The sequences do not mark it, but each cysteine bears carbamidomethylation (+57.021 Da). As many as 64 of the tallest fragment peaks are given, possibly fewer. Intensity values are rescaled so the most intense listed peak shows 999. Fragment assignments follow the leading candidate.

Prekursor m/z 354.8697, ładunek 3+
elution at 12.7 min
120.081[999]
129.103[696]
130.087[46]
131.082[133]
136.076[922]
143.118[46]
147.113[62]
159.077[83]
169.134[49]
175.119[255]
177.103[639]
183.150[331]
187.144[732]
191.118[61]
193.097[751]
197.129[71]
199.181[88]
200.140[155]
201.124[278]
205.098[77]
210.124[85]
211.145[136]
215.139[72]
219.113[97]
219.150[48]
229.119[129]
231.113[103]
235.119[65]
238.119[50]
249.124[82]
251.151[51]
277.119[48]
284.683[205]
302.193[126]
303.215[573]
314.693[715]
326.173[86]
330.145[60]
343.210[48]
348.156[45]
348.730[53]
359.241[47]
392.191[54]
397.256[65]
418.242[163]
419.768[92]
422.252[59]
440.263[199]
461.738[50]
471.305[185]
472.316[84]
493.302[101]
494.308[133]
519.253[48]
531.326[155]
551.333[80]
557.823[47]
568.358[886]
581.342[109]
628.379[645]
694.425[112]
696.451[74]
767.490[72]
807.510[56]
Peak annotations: 136.076: immonium Y | 193.097: a2 | 314.693: y5 2+ | 628.379: y5 | 303.215: y2 | 175.119: y1 | 418.242: y3 | 531.326: y4 | 326.173: internal PID
Leading candidate: GYTIPIDKR (prob. 0.50); alternatively GYTIPLDKR (prob. 0.50)
The sequence fits with Ile and with Leu.
Precursor neutral mass: 1061.587 Da
Likely interfering peptide: GTPLISPHIK [z=3] - 147.113: y1 | 159.077: b2 | 397.256: y3 | 494.308: y4 | 581.342: y5 | 694.425: y6 | 807.510: y7

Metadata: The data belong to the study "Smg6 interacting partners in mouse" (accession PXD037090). The analysed material came from Mus musculus. The study asks how the NMD endonuclease SMG6 acts in male germ cells and whether it links to the chromatoid body and the piRNA pathway. Testis lysates from adult mice were immunoprecipitated with anti-SMG6, anti-SMG7 or rabbit IgG control, and the bound proteins were identified by mass spectrometry. Sample conditions: material: chromatoid body from testis; genotype: control (Smg6 floxed, Ngn3-Cre negative); extract: DDX4 immunoprecipitation (chromatoid body isolation). The proteins underwent trypsin digestion. The peptide ions were fragmented by HCD; the mass spectrometer was LTQ Orbitrap Elite.